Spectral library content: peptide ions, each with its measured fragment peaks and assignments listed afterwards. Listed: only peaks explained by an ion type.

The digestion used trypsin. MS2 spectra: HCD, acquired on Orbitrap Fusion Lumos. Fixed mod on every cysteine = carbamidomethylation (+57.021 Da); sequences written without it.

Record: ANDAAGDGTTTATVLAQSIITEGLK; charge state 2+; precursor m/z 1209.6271
129.102	17	y1-18
147.113	23	y1
260.197	16	y2
301.115	30	b3
317.219	20	y3
372.152	23	b4
446.261	20	y4
547.313	60	y5
660.394	40	y6
756.286	18	b9-17
773.466	17	y7
860.511	43	y8
988.553	43	y9
1059.606	93	y10
1172.687	100	y11
1200.627	17	precursor-18^2
1201.108	41	precursor-17^2
1271.758	39	y12
1372.802	70	y13
1443.846	69	y14
1544.899	46	y15
1645.927	51	y16
1803.982	36	y18
1976.041	17	y20
Reliability: secure

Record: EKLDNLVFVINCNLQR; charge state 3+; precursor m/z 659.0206
120.081	42	immonium F
175.119	16	y1
219.150	11	internal VF-28
228.135	5	internal NL
240.135	4	b2-18
247.145	9	internal VF
275.082	5	internal NC
303.178	10	y2
343.161	5	internal LDN
402.693	3	y6^2
406.731	4	b7^2
416.264	7	y3
456.246	4	internal LDNL
459.236	4	y7^2
530.307	17	y4
600.296	5	b5
690.338	34	y5
695.375	9	b6-18
713.385	22	b6
787.355	14	y6-17
794.444	10	b7-18
804.381	100	y6
812.454	27	b7
900.440	11	y7-17
917.466	59	y7
941.512	8	b8-18
942.508	9	b8-18 M+1
959.523	31	b8
999.510	4	y8-17
1016.535	19	y8
1040.579	5	b9-18
1041.573	6	b9-17
1146.579	5	y9-17
1163.604	24	y9
Reliability: secure